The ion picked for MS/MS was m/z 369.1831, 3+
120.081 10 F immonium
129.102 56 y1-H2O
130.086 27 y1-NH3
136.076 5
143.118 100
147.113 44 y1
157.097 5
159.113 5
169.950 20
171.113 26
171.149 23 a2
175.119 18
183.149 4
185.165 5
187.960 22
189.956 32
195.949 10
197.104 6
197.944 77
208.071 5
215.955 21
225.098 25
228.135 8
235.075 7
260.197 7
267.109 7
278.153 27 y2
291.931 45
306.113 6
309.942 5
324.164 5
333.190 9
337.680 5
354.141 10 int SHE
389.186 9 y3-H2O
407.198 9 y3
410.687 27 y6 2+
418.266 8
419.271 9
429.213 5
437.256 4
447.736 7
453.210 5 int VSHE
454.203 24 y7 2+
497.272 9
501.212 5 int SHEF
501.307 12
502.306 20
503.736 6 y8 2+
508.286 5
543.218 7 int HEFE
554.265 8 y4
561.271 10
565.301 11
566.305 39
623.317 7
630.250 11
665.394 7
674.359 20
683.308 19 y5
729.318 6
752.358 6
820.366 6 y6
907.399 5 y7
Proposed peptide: VVSHEFEMK (prob. 0.99)
Mods: none; Elemental formula: C49H76N12O15S; Precursor mass error: +0.1 ppm; Share of listed intensity explained: 32%

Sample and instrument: Sample details: organism: Metallosphaera javensis; material: whole cells; treatment: none (host monoculture). Digest: trypsin. MS2 spectra: HCD, acquired on Orbitrap Exploris 480.